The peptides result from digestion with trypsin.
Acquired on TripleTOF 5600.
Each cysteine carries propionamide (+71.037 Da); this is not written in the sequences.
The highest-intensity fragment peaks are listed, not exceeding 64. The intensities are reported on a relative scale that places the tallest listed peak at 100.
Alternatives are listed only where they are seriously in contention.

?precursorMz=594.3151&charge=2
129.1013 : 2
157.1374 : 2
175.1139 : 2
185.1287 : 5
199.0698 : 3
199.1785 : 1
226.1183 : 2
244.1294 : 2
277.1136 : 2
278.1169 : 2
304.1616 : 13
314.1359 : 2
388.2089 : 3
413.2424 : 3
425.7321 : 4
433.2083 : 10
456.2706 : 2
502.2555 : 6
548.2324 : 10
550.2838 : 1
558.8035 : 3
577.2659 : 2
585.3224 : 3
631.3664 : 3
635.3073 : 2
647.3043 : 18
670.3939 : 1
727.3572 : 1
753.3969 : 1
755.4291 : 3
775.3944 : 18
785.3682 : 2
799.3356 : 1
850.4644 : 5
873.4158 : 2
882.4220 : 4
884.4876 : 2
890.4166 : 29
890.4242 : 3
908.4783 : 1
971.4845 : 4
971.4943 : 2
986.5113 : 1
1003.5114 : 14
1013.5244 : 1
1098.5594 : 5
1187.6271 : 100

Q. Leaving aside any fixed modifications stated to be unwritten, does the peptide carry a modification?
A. No, none to report.

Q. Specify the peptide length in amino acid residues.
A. It has 10 residues.

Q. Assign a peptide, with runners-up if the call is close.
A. ALDITLQEER [secure]

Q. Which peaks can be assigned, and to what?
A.
m/z 157.14: a_2
m/z 185.13: b_2
m/z 304.16: y_2
m/z 388.21: y_6++
m/z 413.24: b_4
m/z 433.21: y_3
m/z 502.26: y_8++
m/z 550.28: y_9-NH3++
m/z 558.80: y_9++
m/z 585.32: precursor-H2O++
m/z 755.43: b_7
m/z 775.39: y_6
m/z 884.49: b_8
m/z 1003.51: y_8
m/z 1013.52: b_9
m/z 1098.56: y_9-H2O
m/z 1187.63: precursor

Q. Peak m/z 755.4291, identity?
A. m/z 755.4291 = b_7; the first 7 residues (ALDITLQ), charge 1+.

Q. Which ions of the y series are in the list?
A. y2, y3, y6, y8 and y9.